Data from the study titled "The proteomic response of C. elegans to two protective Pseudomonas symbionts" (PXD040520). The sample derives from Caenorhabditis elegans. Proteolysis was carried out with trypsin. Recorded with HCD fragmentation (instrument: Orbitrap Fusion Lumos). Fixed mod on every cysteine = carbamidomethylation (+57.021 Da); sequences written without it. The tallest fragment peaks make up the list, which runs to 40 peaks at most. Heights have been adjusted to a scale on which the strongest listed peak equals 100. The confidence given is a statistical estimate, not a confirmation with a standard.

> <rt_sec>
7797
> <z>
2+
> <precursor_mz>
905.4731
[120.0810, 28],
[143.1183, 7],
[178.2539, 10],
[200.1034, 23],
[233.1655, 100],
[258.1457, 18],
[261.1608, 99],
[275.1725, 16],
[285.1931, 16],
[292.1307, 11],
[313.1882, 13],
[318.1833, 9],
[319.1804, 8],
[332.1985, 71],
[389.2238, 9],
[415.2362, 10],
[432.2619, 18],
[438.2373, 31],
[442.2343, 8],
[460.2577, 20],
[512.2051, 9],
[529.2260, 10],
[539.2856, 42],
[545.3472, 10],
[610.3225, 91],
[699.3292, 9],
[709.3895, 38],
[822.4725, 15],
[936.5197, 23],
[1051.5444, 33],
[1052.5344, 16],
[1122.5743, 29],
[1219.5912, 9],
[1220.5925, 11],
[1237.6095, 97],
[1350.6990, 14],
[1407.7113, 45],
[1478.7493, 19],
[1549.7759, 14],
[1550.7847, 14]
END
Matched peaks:
120.0810: F immonium
200.1034: internal AAG
233.1655: a(2)
258.1457: y(2)-NH3
261.1608: b(2)
275.1725: y(2)
292.1307: internal YQ
313.1882: internal LAAG
332.1985: b(3)
432.2619: a(5)
438.2373: y(3)
442.2343: internal DNLV
460.2577: b(5)
539.2856: y(4)
610.3225: y(5)
709.3895: y(6)
822.4725: y(7)
936.5197: y(8)
1051.5444: y(9)
1122.5743: y(10)
1219.5912: y(11)-H2O
1220.5925: y(11)-NH3
1237.6095: y(11)
1350.6990: y(12)
1407.7113: y(13)
1478.7493: y(14)
1549.7759: y(15)
1550.7847: y(15) isotope
Candidate sequences:
1. FLAAGLN[Deamidated]ADNLVATYQK	near certain, 99%
Formula: C82H128N20O26
Theoretical neutral mass: 1808.9309 Da
Mass error: +0.4 ppm
Bond coverage: 14 of 16
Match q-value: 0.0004
Taxon: Caenorhabditis elegans
Order not fixed by the main ion series: F1-L2, Q16-K17